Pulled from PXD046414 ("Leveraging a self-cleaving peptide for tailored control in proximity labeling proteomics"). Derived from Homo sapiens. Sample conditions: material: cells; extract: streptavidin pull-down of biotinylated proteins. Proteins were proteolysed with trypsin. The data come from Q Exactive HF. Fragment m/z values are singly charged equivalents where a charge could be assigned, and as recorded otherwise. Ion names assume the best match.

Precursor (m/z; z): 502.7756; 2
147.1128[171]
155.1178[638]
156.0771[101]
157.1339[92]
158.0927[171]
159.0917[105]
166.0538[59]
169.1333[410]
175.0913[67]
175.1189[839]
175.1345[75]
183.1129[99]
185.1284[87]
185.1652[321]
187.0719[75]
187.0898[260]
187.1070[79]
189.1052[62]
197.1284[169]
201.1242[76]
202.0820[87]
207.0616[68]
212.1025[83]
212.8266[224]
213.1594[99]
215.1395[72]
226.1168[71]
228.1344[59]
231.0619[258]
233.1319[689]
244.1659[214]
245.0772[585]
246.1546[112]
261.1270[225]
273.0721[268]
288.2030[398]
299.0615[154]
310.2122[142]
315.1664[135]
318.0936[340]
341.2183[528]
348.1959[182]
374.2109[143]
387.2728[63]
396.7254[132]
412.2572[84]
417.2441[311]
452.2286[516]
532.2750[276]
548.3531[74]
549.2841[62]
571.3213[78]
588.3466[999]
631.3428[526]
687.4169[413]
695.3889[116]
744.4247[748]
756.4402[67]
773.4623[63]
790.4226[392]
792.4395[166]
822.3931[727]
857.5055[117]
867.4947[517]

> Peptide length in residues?
Residues: 8.

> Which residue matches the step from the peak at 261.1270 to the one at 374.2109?
Spacing 113.0839 -> leucine or isoleucine (L/I), residue mass 113.0841.

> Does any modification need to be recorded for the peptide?
Yes, the peptide has oxidation on M1.

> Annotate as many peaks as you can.
175.12 → y(1)
288.20 → y(2)
417.24 → y(3)
532.28 → y(4)
631.34 → y(5)
744.42 → y(6)
857.51 → y(7)
261.13 → b(2)
374.21 → b(3)
158.09 → y(1)-NH3
197.13 → b(2)-CH4SO
310.21 → b(3)-CH4SO
233.13 → a(2)

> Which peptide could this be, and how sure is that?
M[+15.9949]LLVDELR (prob. 99%)